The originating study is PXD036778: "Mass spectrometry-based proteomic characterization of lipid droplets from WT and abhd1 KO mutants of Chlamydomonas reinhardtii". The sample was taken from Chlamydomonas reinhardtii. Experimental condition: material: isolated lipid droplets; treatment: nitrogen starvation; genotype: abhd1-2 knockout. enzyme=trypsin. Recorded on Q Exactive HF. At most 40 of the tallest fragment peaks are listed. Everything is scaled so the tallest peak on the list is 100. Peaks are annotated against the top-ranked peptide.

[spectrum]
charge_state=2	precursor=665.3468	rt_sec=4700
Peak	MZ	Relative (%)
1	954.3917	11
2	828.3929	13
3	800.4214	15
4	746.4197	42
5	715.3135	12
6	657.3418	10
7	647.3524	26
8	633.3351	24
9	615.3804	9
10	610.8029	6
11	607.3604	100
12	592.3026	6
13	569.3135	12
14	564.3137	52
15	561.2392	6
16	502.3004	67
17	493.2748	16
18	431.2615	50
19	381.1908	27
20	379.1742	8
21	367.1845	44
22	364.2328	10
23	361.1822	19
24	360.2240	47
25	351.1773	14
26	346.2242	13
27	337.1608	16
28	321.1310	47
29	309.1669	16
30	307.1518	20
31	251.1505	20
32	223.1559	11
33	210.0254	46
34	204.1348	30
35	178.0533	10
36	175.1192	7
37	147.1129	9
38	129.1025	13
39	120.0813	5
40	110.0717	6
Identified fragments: [(147.11, "y1"), (204.13, "y2"), (360.22, "y4"), (431.26, "y5"), (502.30, "y6"), (615.38, "y7"), (251.15, "b2"), (364.23, "b3"), (493.27, "b4"), (564.31, "b5"), (715.31, "b6"), (828.39, "b7"), (129.10, "y1-H2O"), (346.22, "b3-H2O"), (223.16, "a2"), (110.07, "Imm-H")]
Putative IDs:
  HLLEAC(triox)LAAGVGK - highly likely
Theoretical neutral mass: 1328.6758 Da; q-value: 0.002; Species: Chlamydomonas reinhardtii; Observed mass: 1328.679 Da